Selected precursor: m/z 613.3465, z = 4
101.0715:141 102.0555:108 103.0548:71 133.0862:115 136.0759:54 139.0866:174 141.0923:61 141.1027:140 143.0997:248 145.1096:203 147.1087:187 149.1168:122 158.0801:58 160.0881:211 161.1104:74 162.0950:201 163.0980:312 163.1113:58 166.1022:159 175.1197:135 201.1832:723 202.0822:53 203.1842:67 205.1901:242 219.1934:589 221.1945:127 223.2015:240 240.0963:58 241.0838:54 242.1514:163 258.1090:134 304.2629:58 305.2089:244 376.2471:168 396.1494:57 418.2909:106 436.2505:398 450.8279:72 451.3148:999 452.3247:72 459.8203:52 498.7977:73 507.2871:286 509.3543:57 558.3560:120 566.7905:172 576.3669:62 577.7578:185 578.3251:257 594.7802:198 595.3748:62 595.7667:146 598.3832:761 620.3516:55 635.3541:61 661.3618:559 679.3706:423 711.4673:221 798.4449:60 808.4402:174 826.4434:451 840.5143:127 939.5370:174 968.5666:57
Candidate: (+304.21)-MAATFIGNSTAIQELFK(+304.21) - confident, 99%
Formula: C97[13C]14H180N26[15N]2O31S | Order taken from the database: I6-I12
Ion assignments: 101.0715 imm Q, 102.0555 imm E, 305.2089 tag ion, 436.2505 b1+, 451.3148 y1+, 507.2871 b2+, 578.3251 b3+, 598.3832 y2+, 661.3618 b4-H2O+, 679.3706 b4+, 711.4673 y3+, 798.4449 a5+, 826.4434 b5+, 840.5143 y4+, 968.5666 y5+

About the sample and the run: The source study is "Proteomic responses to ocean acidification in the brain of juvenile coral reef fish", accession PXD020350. Sample species: Acanthochromis polyacanthus. Sample details: material: whole brain; time: juvenile, 5 weeks old; extract: protein, tryptic peptides, SCX fractionated; mixed channels: control and elevated CO2 (short-term, long-term, inter-generational) for sensitive and tolerant parental phenotypes. Protease used: trypsin. These spectra were measured on Q Exactive HF.